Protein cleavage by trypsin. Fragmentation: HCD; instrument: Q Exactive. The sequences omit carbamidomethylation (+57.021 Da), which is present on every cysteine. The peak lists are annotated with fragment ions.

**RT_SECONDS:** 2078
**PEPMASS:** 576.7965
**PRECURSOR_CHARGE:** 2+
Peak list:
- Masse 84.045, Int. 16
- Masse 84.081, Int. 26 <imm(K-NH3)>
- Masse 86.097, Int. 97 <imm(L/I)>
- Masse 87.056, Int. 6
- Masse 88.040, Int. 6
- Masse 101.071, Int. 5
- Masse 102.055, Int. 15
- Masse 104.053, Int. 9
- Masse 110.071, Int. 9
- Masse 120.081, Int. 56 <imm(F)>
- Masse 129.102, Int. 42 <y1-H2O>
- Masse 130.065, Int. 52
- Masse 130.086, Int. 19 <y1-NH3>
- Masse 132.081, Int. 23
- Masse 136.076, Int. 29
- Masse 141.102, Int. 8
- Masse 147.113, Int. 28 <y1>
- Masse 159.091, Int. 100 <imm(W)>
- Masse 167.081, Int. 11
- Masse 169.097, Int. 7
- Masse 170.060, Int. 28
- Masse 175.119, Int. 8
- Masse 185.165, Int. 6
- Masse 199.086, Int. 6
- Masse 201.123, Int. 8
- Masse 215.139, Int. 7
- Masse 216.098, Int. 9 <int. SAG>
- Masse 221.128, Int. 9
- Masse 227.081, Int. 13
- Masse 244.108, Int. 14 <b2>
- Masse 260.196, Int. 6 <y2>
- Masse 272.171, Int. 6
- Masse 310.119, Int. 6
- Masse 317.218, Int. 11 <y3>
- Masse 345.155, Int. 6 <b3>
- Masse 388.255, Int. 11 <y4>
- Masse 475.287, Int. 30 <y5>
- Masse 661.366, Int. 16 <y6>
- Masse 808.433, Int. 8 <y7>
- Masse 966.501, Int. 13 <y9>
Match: WGTFWSAGLK (high)
Chemical formula: C57H77N13O13
Error: +1.8 ppm
Explained intensity: 63%
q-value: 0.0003